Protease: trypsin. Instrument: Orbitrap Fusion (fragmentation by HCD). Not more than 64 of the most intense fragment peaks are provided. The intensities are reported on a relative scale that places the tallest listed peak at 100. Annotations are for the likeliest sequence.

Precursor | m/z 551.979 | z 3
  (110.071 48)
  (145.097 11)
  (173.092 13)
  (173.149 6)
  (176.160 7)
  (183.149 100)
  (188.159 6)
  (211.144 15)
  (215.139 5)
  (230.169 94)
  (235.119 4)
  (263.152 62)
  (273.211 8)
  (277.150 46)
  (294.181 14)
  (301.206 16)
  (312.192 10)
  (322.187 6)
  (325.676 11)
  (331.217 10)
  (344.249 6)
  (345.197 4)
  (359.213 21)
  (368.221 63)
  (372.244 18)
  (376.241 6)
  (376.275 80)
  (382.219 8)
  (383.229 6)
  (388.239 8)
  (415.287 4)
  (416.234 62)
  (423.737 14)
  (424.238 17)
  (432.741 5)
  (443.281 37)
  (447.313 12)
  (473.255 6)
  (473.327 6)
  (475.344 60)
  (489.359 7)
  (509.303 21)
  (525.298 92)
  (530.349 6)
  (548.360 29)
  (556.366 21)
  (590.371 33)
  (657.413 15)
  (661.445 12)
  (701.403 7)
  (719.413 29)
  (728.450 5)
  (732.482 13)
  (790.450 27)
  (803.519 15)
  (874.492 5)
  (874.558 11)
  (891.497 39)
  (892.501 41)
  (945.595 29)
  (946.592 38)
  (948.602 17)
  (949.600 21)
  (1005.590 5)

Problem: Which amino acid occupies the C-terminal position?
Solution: Lysine [K].

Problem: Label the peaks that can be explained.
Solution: 183.149 [internal PI-CO], 230.169 [intact tag], 525.298 [a(3)], 376.275 [y(1)], 416.234 [b(2)], 475.344 [y(2)], 110.071 [immonium H], 277.150 [b(3)++], 892.501 [y(6) M+1], 891.497 [y(6)], 590.371 [y(3)], 719.413 [y(4)], 790.450 [y(5)], 359.213 [b(1)], 211.144 [internal PI], 294.181 [internal PIT-H2O], 423.737 [b(6)-H2O++], 173.092 [internal TA], 325.676 [b(4)++], 145.097 [internal TA-CO], 331.217 [a(1)], 312.192 [internal PIT], 388.239 [a(2)], 382.219 [b(5)++], 701.403 [y(4)-H2O], 383.229 [internal PITA], 432.741 [b(6)++], 215.139 [internal IT], 235.119 [internal HP]

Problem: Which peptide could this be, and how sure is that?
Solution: (+229.16)-EGHPITAEDVK(+229.16)
ID confidence: very high, 99%